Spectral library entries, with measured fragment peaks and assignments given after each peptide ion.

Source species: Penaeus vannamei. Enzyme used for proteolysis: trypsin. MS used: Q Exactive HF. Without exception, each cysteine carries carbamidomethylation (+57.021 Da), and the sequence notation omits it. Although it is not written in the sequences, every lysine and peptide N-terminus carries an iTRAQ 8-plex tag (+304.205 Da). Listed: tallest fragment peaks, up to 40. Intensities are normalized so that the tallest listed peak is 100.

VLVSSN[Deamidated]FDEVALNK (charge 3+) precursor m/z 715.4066
102.055;15 "imm(E)"
110.071;30
136.075;30
143.099;19
145.099;31
147.110;11
157.133;14
159.091;27
201.182;46
203.183;14
219.192;55
221.194;13
235.107;21
245.076;31 "internal DE"
253.078;11
305.209;30 "cleaved tag"
330.147;14
378.129;14 "internal N[Deamidated]FD"
404.278;78 "b1"
418.290;12
451.315;79 "y1"
517.363;66 "b2"
548.330;13 "y2-NH3"
565.359;96 "y2"
616.430;100 "b3"
641.281;10
678.442;56 "y3"
681.233;15
693.286;14
703.463;23 "b4"
749.480;61 "y4"
772.489;11 "b5-H2O"
781.438;11
790.498;12 "b5"
905.522;22 "b6"
1000.445;12
1052.589;19 "b7"
1167.618;22 "b8"
1282.513;10
1296.661;42 "b9"
Conf.: 0.99

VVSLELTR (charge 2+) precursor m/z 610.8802
110.072;11
133.086;87
135.091;14
136.076;39
139.087;15
141.093;40
143.099;14
145.099;20
147.110;35
149.117;14
157.097;12
175.119;36 "y1"
177.113;19
201.183;34
203.184;39
205.191;15
219.192;18
221.195;29
224.103;14
305.207;47
355.070;25
389.249;17 "y3"
390.298;16
404.279;54 "b1"
418.291;100
451.313;44
503.350;11 "b2"
562.344;37
565.360;35
579.374;12
622.382;47
718.411;21 "y6"
788.459;20
806.468;16
817.480;58 "y7"
832.510;12 "b5"
916.548;75
1002.567;22
1076.655;14
1078.654;33
Conf.: 0.95

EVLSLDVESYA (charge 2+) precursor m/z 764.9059
102.055;7 "imm(E)"
110.072;9
136.076;93 "imm(Y)"
139.087;9
145.099;7
149.117;7
157.097;7
159.092;12
175.120;15
183.150;7
187.108;8
201.124;11 "internal LS"
201.183;13
205.191;9
219.192;13
223.108;19 "internal SY-CO"
223.201;7
229.118;14 "internal LD"
246.124;10
251.103;7 "internal SY"
253.080;100
253.118;15 "y2"
255.086;14
274.118;11
283.144;8
298.141;6
305.208;11
311.139;6
316.153;9
335.148;6
351.136;6
434.253;25 "b1"
451.315;11
533.323;23 "b2"
646.406;25 "b3"
715.429;10 "b4-H2O"
733.438;19 "b4"
961.550;48 "b6"
1060.615;9 "b7"
1258.684;11 "b9-H2O"
Conf.: 0.99

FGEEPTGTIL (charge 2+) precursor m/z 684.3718
131.082;4
132.102;5 "y1"
136.076;6
143.101;6
145.099;10
159.092;4
171.112;8 "internal PT-CO"
181.097;6 "internal PT-H2O"
187.144;7
199.108;9 "internal PT"
201.182;13
219.193;12
226.155;6
238.118;6
245.185;18 "y2"
253.079;20
305.209;10 "cleaved tag"
321.157;4
339.166;30
357.176;5 "internal PTGT"
359.029;8
443.154;4
451.320;8
452.278;26 "b1"
474.243;4
483.247;5
509.299;8 "b2"
544.271;5
595.825;6
638.343;29 "b3"
739.391;10 "a4"
766.381;6
767.386;100 "b4"
947.475;4 "b6-H2O"
965.482;9 "b6"
1022.506;14 "b7"
1079.539;8
1095.562;5 "a8"
1105.545;45 "b8-H2O"
1123.552;12 "b8"
Conf.: 0.99